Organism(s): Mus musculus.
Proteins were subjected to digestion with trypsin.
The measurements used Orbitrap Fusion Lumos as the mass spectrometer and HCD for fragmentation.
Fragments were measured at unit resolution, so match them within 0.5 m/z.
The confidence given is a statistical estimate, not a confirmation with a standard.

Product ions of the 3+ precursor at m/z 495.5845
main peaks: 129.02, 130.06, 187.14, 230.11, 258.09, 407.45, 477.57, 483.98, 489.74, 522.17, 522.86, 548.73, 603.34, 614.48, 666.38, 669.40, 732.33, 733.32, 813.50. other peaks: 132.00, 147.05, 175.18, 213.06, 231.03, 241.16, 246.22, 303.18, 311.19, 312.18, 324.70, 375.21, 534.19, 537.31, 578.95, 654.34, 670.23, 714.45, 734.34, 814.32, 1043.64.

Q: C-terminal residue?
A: R (arginine).

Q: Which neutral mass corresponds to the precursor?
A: The neutral mass is 1483.732 Da, from (m/z − 1.00728) × 3.

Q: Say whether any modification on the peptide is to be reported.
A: Modifications to report: none.

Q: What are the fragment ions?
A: y(1) (175.18), y(2) (303.18), y(4) (537.31), y(5) (666.38), y(6) (813.50), y(6)^2 (407.45), y(8) (1043.64), y(8)^2 (522.17), y(9)^2 (578.95), y(10)^2 (614.48), b(2) (258.09), b(2)-NH3 (241.16), b(3)-H2O (311.19), b(3)-NH3 (312.18), b(6)-H2O (654.34), a(2) (230.11), precursor-H2O^3 (489.74), y(6) M+1 (814.32)

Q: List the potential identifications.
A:
- QEALTEFEAYKR | 99%

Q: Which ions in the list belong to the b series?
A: b2.